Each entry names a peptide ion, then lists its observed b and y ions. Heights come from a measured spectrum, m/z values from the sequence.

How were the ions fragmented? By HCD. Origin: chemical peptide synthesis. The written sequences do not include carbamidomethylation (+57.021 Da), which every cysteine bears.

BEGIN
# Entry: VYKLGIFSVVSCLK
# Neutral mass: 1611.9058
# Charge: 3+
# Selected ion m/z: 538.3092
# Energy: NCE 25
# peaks
147.11: 20 y1
260.20: 20 y2
263.14: 70 b2
303.67: 90 y5++
337.72: 10 b6++
353.20: 60 y6++
391.23: 20 b3
396.72: 30 y7++
411.25: 40 b7++
420.23: 70 y3
454.77: 90 b8++
470.25: 60 y8++
504.30: 30 b9++
507.26: 530 y4
553.83: 10 b10++
561.34: 20 b5
606.33: 1000 y5
674.42: 170 b6
675.89: 310 y12++
705.40: 260 y6
757.43: 280 y13++
792.43: 350 y7
821.49: 80 b7
908.52: 160 b8
939.50: 50 y8
1007.59: 70 b9
1109.60: 10 y10
1222.69: 20 y11
END

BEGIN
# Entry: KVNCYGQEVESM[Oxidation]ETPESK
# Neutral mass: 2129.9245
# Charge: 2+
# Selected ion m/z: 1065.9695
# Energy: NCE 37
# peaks
147.11: 60 y1
228.17: 20 b2
234.14: 580 y2
342.21: 60 b3
363.19: 60 y3
460.24: 1000 y4
502.24: 30 b4
561.29: 160 y5
665.31: 70 b5
690.33: 60 y6
722.33: 30 b6
837.37: 30 y7
850.39: 60 b7
924.40: 50 y8
979.43: 120 b8
1053.44: 50 y9
1078.50: 70 b9
1207.54: 70 b10
1281.55: 30 y11
END

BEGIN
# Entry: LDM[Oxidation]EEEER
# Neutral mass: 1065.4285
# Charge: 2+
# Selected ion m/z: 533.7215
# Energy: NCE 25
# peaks
175.12: 430 y1
229.12: 420 b2
304.16: 180 y2
376.15: 250 b3
419.67: 1000 y6++
433.20: 270 y3
477.18: 490 y7++
505.20: 70 b4
562.25: 370 y4
634.24: 60 b5
691.29: 680 y5
838.32: 540 y6
953.35: 590 y7
END

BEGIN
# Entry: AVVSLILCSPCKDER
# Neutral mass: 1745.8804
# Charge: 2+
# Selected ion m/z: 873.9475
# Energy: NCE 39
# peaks
171.11: 610 b2
175.12: 310 y1
270.18: 220 b3
304.16: 1000 y2
357.21: 190 b4
419.19: 80 y3
446.20: 10 y7++
470.30: 70 b5
526.22: 30 y8++
547.28: 50 y4
582.76: 30 y9++
583.38: 30 b6
707.31: 40 y5
804.37: 330 y6
891.40: 290 y7
1051.43: 470 y8
1164.51: 600 y9
1277.60: 310 y10
1390.68: 60 y11
1477.71: 140 y12
1576.78: 30 y13
END

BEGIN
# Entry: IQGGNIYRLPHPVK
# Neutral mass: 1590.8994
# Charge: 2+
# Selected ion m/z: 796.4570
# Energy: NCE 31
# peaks
147.11: 180 y1
242.15: 120 b2
246.18: 50 y2
343.23: 890 y3
508.29: 60 b9++
577.35: 100 y5
625.34: 340 b11++
673.87: 140 b12++
675.89: 70 y12++
723.40: 350 b13++
739.91: 240 y13++
846.53: 50 y7
902.48: 90 b8
1009.59: 90 y8
1015.57: 190 b9
1112.62: 60 b10
1122.68: 70 y9
1249.68: 1000 b11
1350.76: 290 y12
END

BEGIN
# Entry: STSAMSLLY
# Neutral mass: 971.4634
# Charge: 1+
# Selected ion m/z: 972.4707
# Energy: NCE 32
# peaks
189.09: 262 b2
276.12: 190 b3
295.17: 428 y2
347.16: 1000 b4
478.20: 595 b5
565.23: 381 b6
678.31: 357 b7
END

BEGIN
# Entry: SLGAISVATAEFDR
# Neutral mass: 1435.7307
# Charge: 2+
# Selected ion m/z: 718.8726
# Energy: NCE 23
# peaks
175.12: 50 y1
201.12: 130 b2
258.14: 200 b3
290.15: 30 y2
329.18: 550 b4
437.21: 60 y3
442.27: 300 b5
529.30: 70 b6
554.79: 30 y10++
566.26: 110 y4
618.81: 50 y12++
628.37: 50 b7
637.29: 150 y5
675.36: 10 y13++
699.40: 40 b8
738.34: 310 y6
800.45: 20 b9
809.38: 680 y7
908.45: 270 y8
995.48: 1000 y9
1108.56: 320 y10
1179.60: 40 y11
1236.62: 160 y12
END

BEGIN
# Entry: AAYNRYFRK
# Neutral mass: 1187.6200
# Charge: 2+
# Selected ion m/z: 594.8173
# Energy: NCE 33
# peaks
143.08: 461 b2
147.11: 308 y1
303.21: 154 y2
306.14: 77 b3
450.28: 154 y3
521.76: 1000 b8++
523.78: 231 y7++
576.29: 461 b5
613.35: 461 y4
739.35: 385 b6
886.42: 539 b7
END

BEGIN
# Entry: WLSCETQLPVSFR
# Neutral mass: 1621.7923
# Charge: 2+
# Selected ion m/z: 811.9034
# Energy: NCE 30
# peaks
175.12: 70 y1
300.17: 270 b2
322.19: 50 y2
387.20: 120 b3
409.22: 170 y3
508.29: 30 y4
547.23: 10 b4
605.34: 1000 y5
662.32: 20 y11++
676.28: 20 b5
718.42: 280 y6
777.32: 10 b6
846.48: 200 y7
905.38: 40 b7
947.53: 350 y8
1018.47: 40 b8
1076.57: 200 y9
1236.60: 190 y10
1323.64: 690 y11
1436.72: 80 y12
END

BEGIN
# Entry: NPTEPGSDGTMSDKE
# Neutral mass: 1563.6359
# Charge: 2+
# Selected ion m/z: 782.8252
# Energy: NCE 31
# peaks
148.06: 30 y1
212.10: 250 b2
276.16: 80 y2
313.15: 100 b3
391.18: 30 y3
442.19: 140 b4
478.21: 60 y4
539.25: 30 b5
562.23: 230 y11++
609.25: 70 y5
725.80: 130 y14++
767.32: 130 y7
1026.40: 70 y10
1123.46: 1000 y11
1252.50: 90 y12
1353.55: 90 y13
END

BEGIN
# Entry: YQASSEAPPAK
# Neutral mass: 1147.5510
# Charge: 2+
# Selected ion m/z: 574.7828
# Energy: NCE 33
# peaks
147.11: 40 y1
218.15: 20 y2
292.13: 740 b2
315.20: 100 y3
363.17: 160 b3
412.26: 1000 y4
450.20: 20 b4
483.29: 210 y5
493.25: 20 y10++
612.34: 60 y6
699.37: 130 y7
737.31: 10 b7
786.40: 320 y8
857.44: 980 y9
985.49: 40 y10
END

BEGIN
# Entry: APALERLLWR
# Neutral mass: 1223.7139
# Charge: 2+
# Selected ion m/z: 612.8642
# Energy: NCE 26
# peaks
169.10: 107 b2
175.12: 1000 y1
240.13: 179 b3
361.20: 107 y2
372.24: 428 y5++
482.26: 393 b5
528.82: 143 y8++
577.35: 143 y9++
587.37: 143 y4
743.47: 107 y5
864.53: 286 b8
1050.61: 964 b9
END

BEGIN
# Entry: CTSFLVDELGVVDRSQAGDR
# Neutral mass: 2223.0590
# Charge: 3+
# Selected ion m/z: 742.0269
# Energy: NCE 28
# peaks
175.12: 90 y1
262.09: 270 b2
349.12: 112 b3
395.20: 34 y7++
496.19: 56 b4
502.25: 34 y9++
580.29: 124 y11++
609.27: 56 b5
636.84: 101 y12++
701.36: 202 y13++
758.87: 618 y14++
789.40: 34 y7
808.41: 910 y15++
864.95: 708 y16++
938.48: 405 y17++
982.00: 1000 y18++
1032.52: 124 y19++
END

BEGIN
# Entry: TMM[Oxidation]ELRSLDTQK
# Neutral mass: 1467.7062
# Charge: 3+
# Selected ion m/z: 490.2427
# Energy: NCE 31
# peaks
147.11: 250 y1
233.10: 130 b2
275.17: 30 y2
376.22: 230 y3
380.13: 20 b3
424.24: 30 y7++
480.78: 130 y8++
509.17: 10 b4
545.30: 210 y9++
604.33: 40 y5
618.82: 1000 y10++
684.34: 290 y11++
691.36: 30 y6
960.55: 10 y8
1093.50: 20 b9
END